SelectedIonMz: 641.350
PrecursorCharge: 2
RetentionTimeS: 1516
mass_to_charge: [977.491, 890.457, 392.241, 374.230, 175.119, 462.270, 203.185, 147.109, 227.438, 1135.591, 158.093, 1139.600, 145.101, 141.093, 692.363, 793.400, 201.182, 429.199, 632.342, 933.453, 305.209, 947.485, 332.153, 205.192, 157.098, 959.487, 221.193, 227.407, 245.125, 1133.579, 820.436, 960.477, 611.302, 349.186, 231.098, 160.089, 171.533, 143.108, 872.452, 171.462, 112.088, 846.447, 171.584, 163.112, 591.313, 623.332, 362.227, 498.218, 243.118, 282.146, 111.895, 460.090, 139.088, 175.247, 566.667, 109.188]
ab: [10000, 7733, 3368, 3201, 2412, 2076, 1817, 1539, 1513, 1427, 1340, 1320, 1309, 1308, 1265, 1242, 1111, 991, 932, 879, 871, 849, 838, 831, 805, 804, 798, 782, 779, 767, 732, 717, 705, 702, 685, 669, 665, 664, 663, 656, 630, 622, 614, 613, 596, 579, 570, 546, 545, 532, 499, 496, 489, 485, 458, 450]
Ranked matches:
1. (itraq8)-SPTTELSSR | 0.99
Chemical formula: C46[13C]7H92N15[15N]O20 | Matched intensity: 37% | Bond coverage: 7 of 8 | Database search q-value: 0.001 | Residues the ladder does not order: none
Assigned peaks: 112.088 [immonium R-17] | 158.093 [y1-17] | 175.119 [y1] | 245.125 [y2-17] | 332.153 [y3-17] | 349.186 [y3] | 392.241 [b1] | 429.199 [PTTE internal] | 462.270 [y4] | 591.313 [y5] | 632.342 [precursor-18(2+)] | 692.363 [y6] | 793.400 [y7] | 820.436 [b5] | 872.452 [y8-18] | 890.457 [y8]

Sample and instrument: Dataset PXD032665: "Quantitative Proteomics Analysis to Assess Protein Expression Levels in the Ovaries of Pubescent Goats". The sample analysed here came from Capra hircus. The sample: strain: Anhui white goat; material: ovary; itraq mix: prepubertal and pubertal ovaries. The digesting enzyme was trypsin. The peptides were measured on Q Exactive HF.